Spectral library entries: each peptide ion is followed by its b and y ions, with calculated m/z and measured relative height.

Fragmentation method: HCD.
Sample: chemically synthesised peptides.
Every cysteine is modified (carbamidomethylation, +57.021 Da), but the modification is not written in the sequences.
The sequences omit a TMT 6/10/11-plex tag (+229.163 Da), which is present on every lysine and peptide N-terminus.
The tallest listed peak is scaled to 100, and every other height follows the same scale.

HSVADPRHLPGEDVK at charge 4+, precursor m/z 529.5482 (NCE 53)
376.276|100 y(1)+
367.229|42 b(1)+
739.394|40 b(5)+
454.261|34 b(2)+
475.344|33 y(2)+
553.330|13 b(3)+
590.371|12 y(3)+
624.367|10 b(4)+
776.435|9 y(5)+
496.777|7 b(7)++
184.118|6 b(1)++
227.634|5 b(2)++
370.200|2 b(5)++
437.248|2 y(6)++
719.414|2 y(4)+
873.488|2 y(6)+
277.168|1 b(3)++
360.210|1 y(4)++
831.462|1 y(13)++

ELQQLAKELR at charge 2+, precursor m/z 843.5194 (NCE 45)
359.213|100 b(1)+
175.119|52 y(1)+
728.414|46 b(4)+
472.297|41 b(2)+
600.355|41 b(3)+
288.203|40 y(2)+
841.498|23 b(5)+
912.535|18 b(6)+
1327.826|14 y(9)+
845.541|10 y(5)+
1214.742|9 y(8)+
958.625|8 y(6)+
1086.683|8 y(7)+
774.503|7 y(4)+
417.246|5 y(3)+
635.400|3 b(7)++
699.922|3 b(8)++
664.417|2 y(9)++

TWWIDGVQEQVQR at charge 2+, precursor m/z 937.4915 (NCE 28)
943.496|100 y(8)+
931.488|48 b(5)+
331.218|35 b(1)+
1058.522|32 y(9)+
1357.686|31 y(11)+
517.297|29 b(2)+
1171.607|28 y(10)+
703.377|27 b(3)+
1543.765|25 y(12)+
175.119|17 y(1)+
530.305|16 y(4)+
816.461|16 b(4)+
1087.577|16 b(7)+
988.509|15 b(6)+
1215.636|9 b(8)+
1344.679|9 b(9)+
787.406|7 y(6)+
659.347|6 y(5)+
1472.737|6 b(10)+
1699.864|6 b(12)+
1571.806|5 b(11)+
303.178|4 y(2)+
886.474|4 y(7)+
402.246|2 y(3)+

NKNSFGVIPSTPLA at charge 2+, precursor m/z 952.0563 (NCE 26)
659.898|100 b(8)++
802.464|70 b(11)++
1318.788|65 b(8)+
585.324|64 y(6)+
300.192|47 y(3)+
907.532|22 b(13)++
603.356|21 b(7)++
1205.704|16 b(7)+
751.940|14 b(10)++
1603.921|11 b(11)+
401.239|9 y(4)+
698.408|8 y(7)+
708.424|5 b(9)++
780.453|5 y(13)++
1049.614|3 b(5)+
1502.873|3 b(10)+
203.139|2 y(2)+
815.514|1 b(3)+
902.546|1 b(4)+
1106.636|1 b(6)+
1559.899|1 y(13)+

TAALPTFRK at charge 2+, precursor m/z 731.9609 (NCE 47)
473.292|100 b(3)+
402.255|83 b(2)+
376.276|77 y(1)+
331.218|47 b(1)+
586.376|38 b(4)+
877.546|13 y(5)+
679.445|5 y(3)+
1132.704|5 y(8)+
1061.667|4 y(7)+
532.377|3 y(2)+
990.630|3 y(6)+
544.327|2 b(8)++
784.477|2 b(6)+